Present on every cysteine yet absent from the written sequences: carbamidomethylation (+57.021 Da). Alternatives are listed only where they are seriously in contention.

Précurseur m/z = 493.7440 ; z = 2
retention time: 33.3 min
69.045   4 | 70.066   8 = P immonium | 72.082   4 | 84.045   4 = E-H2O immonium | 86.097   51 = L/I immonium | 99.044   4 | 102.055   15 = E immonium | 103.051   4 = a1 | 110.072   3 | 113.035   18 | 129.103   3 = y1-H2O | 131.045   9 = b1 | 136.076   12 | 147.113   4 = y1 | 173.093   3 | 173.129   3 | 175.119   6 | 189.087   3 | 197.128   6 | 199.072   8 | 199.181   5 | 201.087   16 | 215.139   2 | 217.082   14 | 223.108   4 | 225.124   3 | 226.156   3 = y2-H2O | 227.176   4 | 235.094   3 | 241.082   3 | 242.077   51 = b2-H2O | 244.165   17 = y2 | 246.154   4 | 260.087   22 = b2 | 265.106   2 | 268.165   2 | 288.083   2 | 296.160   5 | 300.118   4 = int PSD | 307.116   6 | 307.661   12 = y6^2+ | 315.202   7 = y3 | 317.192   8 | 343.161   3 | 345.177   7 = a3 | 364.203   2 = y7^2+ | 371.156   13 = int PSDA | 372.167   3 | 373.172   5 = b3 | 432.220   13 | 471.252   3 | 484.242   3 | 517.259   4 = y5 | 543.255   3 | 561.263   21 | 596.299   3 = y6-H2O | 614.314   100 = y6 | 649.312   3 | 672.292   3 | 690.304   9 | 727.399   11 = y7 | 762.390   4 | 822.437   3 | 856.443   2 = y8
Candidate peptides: {"[Carbamyl]-SEIPSDAPK": "near certain"}
Chemical formula: C41H67N11O17; Calculated mass: 985.4716 Da; Precursor error: +1.8 ppm; Intensity explained: 61%; Backbone bonds with an ion: 7 of 8; From protein: E3 ubiquitin-protein ligase Arkadia (RNF111, Q6ZNA4); Species: Homo sapiens; Observed mass: 985.473 Da

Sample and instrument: The sample derives from Homo sapiens. The sample: strain: U2OS; extract: His10-SUMO-2 conjugate purification (denaturing). Proteins were proteolysed with trypsin. Frag. method: HCD.